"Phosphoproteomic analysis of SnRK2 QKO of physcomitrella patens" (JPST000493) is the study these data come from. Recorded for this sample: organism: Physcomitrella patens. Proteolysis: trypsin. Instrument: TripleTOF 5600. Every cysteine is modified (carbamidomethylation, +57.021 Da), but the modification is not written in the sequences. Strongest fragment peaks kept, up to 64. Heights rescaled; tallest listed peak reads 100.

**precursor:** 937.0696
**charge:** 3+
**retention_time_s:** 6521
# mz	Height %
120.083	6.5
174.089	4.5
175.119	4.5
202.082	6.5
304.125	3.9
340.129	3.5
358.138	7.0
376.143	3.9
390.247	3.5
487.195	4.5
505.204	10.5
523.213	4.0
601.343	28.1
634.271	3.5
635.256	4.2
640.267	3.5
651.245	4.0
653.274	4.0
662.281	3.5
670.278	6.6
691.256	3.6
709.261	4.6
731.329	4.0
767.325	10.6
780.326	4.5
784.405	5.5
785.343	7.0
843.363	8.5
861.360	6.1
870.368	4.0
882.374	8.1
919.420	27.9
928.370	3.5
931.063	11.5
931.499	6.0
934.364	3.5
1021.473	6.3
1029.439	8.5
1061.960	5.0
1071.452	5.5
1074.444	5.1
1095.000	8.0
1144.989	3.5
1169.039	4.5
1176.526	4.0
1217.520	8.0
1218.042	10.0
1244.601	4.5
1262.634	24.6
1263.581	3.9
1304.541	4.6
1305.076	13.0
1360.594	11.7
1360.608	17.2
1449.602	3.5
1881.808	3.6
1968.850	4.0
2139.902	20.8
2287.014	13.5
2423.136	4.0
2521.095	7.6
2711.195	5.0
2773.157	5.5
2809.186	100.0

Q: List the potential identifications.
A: NSSSFFGNSSFDATPSFFGGS(ph)PGGSKR [99%]

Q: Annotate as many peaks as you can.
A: 2809.186 prec, 601.343 y6, 1262.634 y13-H3PO4, 2139.902 y21, 1360.608 y13, 2287.014 y22, 931.063 prec-H2O+++, 505.204 b5-H2O, 1029.439 y10, 882.374 y9, 1095.000 y22-H3PO4++, 1217.520 y23++, 2521.095 y24, 358.138 b4-H2O, 670.278 b6, 120.083 immonium F, 202.082 b2, 1021.473 y21-H3PO4++, 784.405 y9-H3PO4, 1061.960 y21-NH3++, 1304.541 y25++, 174.089 a2, 175.119 y1, 523.213 b5, 1968.850 y19, 1176.526 y11, 2423.136 y24-H3PO4, 731.329 y14++, 376.143 b4, 1881.808 y18, 928.370 b9, 390.247 y3, 1449.602 b14